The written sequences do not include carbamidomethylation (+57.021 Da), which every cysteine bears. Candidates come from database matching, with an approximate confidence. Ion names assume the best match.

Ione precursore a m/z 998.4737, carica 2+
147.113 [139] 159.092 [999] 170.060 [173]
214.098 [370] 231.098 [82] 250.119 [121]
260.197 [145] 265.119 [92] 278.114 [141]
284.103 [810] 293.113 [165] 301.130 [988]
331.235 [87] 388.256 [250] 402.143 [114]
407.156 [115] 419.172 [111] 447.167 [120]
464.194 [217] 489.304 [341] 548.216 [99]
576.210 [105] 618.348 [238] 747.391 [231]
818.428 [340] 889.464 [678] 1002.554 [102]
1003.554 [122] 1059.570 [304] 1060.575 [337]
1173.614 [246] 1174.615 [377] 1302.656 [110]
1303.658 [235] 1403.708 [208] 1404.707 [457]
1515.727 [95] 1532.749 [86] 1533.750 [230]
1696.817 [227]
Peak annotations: 147.113 [y1], 260.197 [y2], 331.235 [y3], 388.256 [y4], 489.304 [y5], 618.348 [y6], 747.391 [y7], 818.428 [y8], 889.464 [y9], 1002.554 [y10], 1059.570 [y11], 1173.614 [y12], 1302.656 [y13], 1403.708 [y14], 1532.749 [y15], 301.130 [b2], 464.194 [b3], 1515.727 [y15-NH3], 284.103 [b2-NH3], 447.167 [b3-NH3], 576.210 [b4-NH3], 231.098 [internal ET], 250.119 [internal NY-CO], 265.119 [internal YE-CO], 278.114 [internal NY], 293.113 [internal YE], 407.156 [internal NYE], 159.092 [W immonium], 1003.554 [y10 isotope], 1060.575 [y11 isotope]
Candidates: {"WNYETENGIAAEETGALK": "near certain"}
PTMs: none | Theoretical neutral mass: 1994.9222 Da | Error: +5.4 ppm | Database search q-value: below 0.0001 | Protein: Endocuticle structural glycoprotein Abd-1 (Abd-1, A0A222NTA5) | Stretches of unproven order: W1-N2

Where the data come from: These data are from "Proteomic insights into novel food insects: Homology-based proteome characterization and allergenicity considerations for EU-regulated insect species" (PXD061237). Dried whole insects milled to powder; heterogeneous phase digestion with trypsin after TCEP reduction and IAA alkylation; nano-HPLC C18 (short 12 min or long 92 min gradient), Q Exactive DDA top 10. The sample: material: dried whole insect powder. The peptides result from digestion with trypsin. MS used: Q Exactive HF.